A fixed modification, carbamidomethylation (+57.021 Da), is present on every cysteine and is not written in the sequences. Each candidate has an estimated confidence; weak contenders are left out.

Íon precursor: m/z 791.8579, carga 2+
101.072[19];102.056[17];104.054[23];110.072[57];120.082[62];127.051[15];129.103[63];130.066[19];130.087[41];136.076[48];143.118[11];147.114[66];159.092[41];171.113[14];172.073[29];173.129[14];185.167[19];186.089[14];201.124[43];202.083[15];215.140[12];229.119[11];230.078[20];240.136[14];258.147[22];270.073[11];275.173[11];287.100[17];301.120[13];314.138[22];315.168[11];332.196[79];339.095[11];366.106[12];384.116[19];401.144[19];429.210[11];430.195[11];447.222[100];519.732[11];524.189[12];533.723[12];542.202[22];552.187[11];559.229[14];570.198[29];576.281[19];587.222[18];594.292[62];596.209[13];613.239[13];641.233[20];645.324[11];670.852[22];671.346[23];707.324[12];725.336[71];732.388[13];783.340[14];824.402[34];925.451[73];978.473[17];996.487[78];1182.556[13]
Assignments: y1 +K at 147.114, y2 +Q at 275.173, y3 +G at 332.196, y4 +N(deam) at 447.222, y5 +F at 594.292, y6 +M at 725.336, y7 +V at 824.402, y8 +T at 925.451, y9 +A at 996.487, b2 +GN at 172.073, b3 +D at 287.100, b4 +N at 401.144, b5 +W at 587.222, y1-H2O at 129.103, y1-NH3 at 130.087, y2-NH3 at 258.147, y3-NH3 at 315.168, y4-H2O at 429.210, y4-NH3 at 430.195, y9-H2O at 978.473, b3-NH3 at 270.073, b4-NH3 at 384.116, b5-NH3 at 570.198, b6-NH3 at 641.233, a5 at 559.229, parent-NH3++ at 783.340, internal TV-CO at 173.129, internal GQ at 186.089, internal TV at 201.124, internal ND-CO at 202.083, internal ND at 230.078, imm(Q) at 101.072, imm(M) at 104.054, imm(F) at 120.082, imm(W) at 159.092
Matches: {"GNDNWATVMFN(deam)GQK": "very strong"}
Modified residues: deamidation on N11; Calculated mass: 1581.6882 Da; Precursor error: +8.2 ppm; Backbone bonds with an ion: 12 of 13; Taxon: Homo sapiens; Residues the ladder does not order: G1-N2

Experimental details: Organism: Homo sapiens. Conditions of this sample: method: Q Exactive, LC-MS/MS. The proteins were cleaved with trypsin. The data were collected using HCD fragmentation.